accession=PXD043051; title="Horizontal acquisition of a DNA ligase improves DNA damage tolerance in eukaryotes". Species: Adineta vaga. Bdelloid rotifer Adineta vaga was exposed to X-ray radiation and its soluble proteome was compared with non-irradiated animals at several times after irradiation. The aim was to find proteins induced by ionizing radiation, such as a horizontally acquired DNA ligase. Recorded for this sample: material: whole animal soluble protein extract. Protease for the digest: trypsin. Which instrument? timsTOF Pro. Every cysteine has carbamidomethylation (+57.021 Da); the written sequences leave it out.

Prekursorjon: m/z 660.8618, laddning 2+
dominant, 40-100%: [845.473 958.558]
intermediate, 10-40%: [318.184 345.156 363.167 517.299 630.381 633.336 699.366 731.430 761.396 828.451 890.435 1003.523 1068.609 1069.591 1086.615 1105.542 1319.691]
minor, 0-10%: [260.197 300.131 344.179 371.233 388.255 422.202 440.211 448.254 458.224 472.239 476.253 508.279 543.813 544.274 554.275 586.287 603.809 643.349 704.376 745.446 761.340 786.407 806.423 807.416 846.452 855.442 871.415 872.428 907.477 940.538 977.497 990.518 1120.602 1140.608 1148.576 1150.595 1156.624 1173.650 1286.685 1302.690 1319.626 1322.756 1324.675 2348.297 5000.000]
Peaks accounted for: 260.197: y2; 388.255: y3; 517.299: y4; 630.381: y5; 731.430: y6; 845.473: y7; 958.558: y8; 1086.615: y9; 543.813: y9 2+; 1173.650: y10; 363.167: b3; 476.253: b4; 371.233: y3-NH3; 828.451: y7-NH3; 1068.609: y9-H2O; 1069.591: y9-NH3; 1156.624: y10-NH3; 345.156: b3-H2O; 448.254: a4; 344.179: int TLE; 458.224: int NTLE; 472.239: int TLEQ
Top hit: FSQINTLEQLK (very high)
Modifications: none
Chemical formula: C59H97N15O19
Calculated monoisotopic mass: 1319.7085 Da
Precursor error: +0.4 ppm
Explained intensity: 54%
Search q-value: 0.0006
Neutral mass: 1319.709 Da
Residues the ladder does not order: L10-K11